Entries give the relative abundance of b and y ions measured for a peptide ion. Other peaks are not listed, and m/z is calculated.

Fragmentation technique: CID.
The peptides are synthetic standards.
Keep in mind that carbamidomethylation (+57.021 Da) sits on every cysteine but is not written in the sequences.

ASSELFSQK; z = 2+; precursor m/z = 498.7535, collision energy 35
147.1128[7][y1+] 159.0764[14][b2+] 275.1714[7][y2+] 362.2034[79][y3+] 375.1510[14][b4+] 419.7189[64][y7++]
463.2349[25][y8++] 488.2351[39][b5+] 509.2718[96][y4+] 622.3559[64][y5+] 635.3035[43][b6+] 722.3356[7][b7+]
751.3985[25][y6+] 838.4305[100][y7+] 850.3941[18][b8+] 925.4625[7][y8+]

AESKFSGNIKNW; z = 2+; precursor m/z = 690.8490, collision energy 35
201.0870[1][b2+] 205.0972[1][y1+] 288.1190[3][b3+] 319.1401[21][y2+] 416.2140[4][b4+] 447.2350[20][y3+]
531.7825[6][b10++] 547.2931[6][y9++] 560.3191[7][y4+] 563.2824[15][b5+] 588.8040[53][b11++] 590.8091[100][y10++]
650.3144[9][b6+] 655.3304[3][y11++] 674.3621[8][y5+] 707.3359[2][b7+] 731.3835[12][y6+] 818.4155[23][y7+]
821.3788[7][b8+] 934.4629[35][b9+] 965.4839[28][y8+] 1062.5579[45][b10+] 1093.5789[2][y9+] 1176.6007[1][b11+]
1180.6110[5][y10+]

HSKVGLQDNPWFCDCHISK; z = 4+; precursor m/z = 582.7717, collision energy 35
225.0982[4][b2+] 234.1448[20][y2+] 242.6475[4][y4++] 250.8134[2][b7+++] 311.6872[7][b6++] 322.6629[24][y5++]
327.1700[4][b9+++] 347.2289[11][y3+] 353.1932[4][b3+] 359.5210[4][b10+++] 375.7165[7][b7++] 380.1763[9][y6++]
418.1794[4][y9+++] 421.5474[44][b11+++] 433.2299[22][b8++] 450.5304[13][y10+++] 452.2616[7][b4+] 460.1917[44][y7++]
470.5702[13][b12+++] 484.2878[13][y4+] 488.5447[7][y11+++] 490.2514[96][b9++] 509.2831[11][b5+] 523.9138[20][b13+++]
526.8870[18][y12+++] 533.7259[40][y8++] 538.7778[42][b10++] 562.2560[60][b14+++] 569.5732[16][y13+++] 615.5996[7][b15+++]
622.3671[27][b6+] 626.2750[2][y15+++] 626.7655[11][y9++] 631.8174[56][b11++] 644.3185[29][y5+] 659.2979[7][y16+++]
661.2859[18][b16+++] 675.2919[53][y10++] 698.9806[27][b17+++] 701.9962[36][y17+++] 705.3517[67][b12++] 727.9913[13][b18+++]
731.0068[42][y18+++] 732.3134[20][y11++] 750.4257[9][b7+] 759.3454[51][y6+] 785.3670[36][b13++] 789.8268[11][y12++]
842.8805[29][b14++] 853.8561[4][y13++] 865.4526[7][b8+] 919.3760[100][y7+] 922.8958[16][b15++] 979.4955[9][b9+]
988.4431[4][y16++] 991.4252[11][b16++] 1066.4445[69][y8+]

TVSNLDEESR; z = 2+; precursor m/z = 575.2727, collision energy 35
201.1234[15][b2+] 262.1510[5][y2+] 288.1554[2][b3+] 391.1936[5][y3+] 402.1983[2][b4+] 475.2147[16][y8++]
515.2824[10][b5+] 520.2361[6][y4+] 524.7489[1][y9++] 630.3093[3][b6+] 635.2631[28][y5+] 748.3472[7][y6+]
759.3519[1][b7+] 862.3901[8][y7+] 888.3945[2][b8+] 949.4221[100][y8+]

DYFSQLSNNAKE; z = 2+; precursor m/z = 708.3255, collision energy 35
276.1554[25][y2+] 279.0975[20][b2+] 347.1925[12][y3+] 388.2009[1][y7++] 426.1660[28][b3+] 452.2302[1][y8++]
461.2354[16][y4+] 495.7462[7][y9++] 513.1980[18][b4+] 569.2804[54][y10++] 575.2784[35][y5+] 634.7990[29][b11++]
641.2566[22][b5+] 650.8120[3][y11++] 662.3104[100][y6+] 754.3406[86][b6+] 775.3945[57][y7+] 841.3727[24][b7+]
903.4531[23][y8+] 955.4156[13][b8+] 990.4850[62][y9+] 1069.4585[16][b9+] 1137.5535[22][y10+] 1140.4956[81][b10+]
1268.5906[20][b11+]

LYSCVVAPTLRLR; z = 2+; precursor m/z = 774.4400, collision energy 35
277.1547[15][b2+] 288.2030[10][y2+] 364.1867[8][b3+] 378.2480[5][y6++] 413.7665[17][y7++] 444.3041[7][y3+]
463.3007[12][y8++] 512.8349[20][y9++] 524.2173[8][b4+] 557.3882[10][y4+] 592.8502[17][y10++] 623.2858[15][b5+]
630.8421[8][b11++] 636.3663[92][y11++] 658.4359[12][y5+] 687.3841[10][b12++] 717.8979[33][y12++] 722.3542[13][b6+]
755.4886[100][y6+] 793.3913[8][b7+] 826.5258[75][y7+] 890.4440[3][b8+] 925.5942[58][y8+] 991.4918[3][b9+]
1024.6626[13][y9+] 1104.5758[5][b10+] 1184.6932[5][y10+] 1260.6769[30][b11+] 1271.7252[8][y11+] 1373.7610[38][b12+]

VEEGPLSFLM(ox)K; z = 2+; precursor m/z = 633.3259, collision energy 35
229.1183[40][b2+] 294.1482[13][y2+] 358.1609[16][b3+] 377.7120[3][y6++] 407.2323[16][y3+] 415.1823[15][b4+]
426.2384[7][y7++] 454.7491[4][y8++] 512.2351[4][b5+] 519.2704[61][y9++] 554.3007[51][y4+] 583.7917[17][y10++]
625.3192[89][b6+] 641.3327[51][y5+] 712.3512[14][b7+] 754.4167[6][y6+] 851.4695[66][y7+] 859.4196[6][b8+]
908.4910[81][y8+] 972.5037[7][b9+] 1037.5336[100][y9+] 1119.5391[15][b10+] 1166.5762[3][y10+]

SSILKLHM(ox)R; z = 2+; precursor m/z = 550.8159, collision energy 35
175.0713[32][b2+] 288.1554[20][b3+] 322.1544[8][y2+] 350.6998[8][y5++] 401.2395[12][b4+] 407.2418[20][y6++]
459.2133[32][y3+] 463.7838[16][y7++] 507.2999[12][y8++] 529.3344[48][b5+] 572.2973[52][y4+] 642.4185[24][b6+]
700.3923[56][y5+] 779.4774[12][b7+] 813.4764[100][y6+] 926.5128[8][b8+]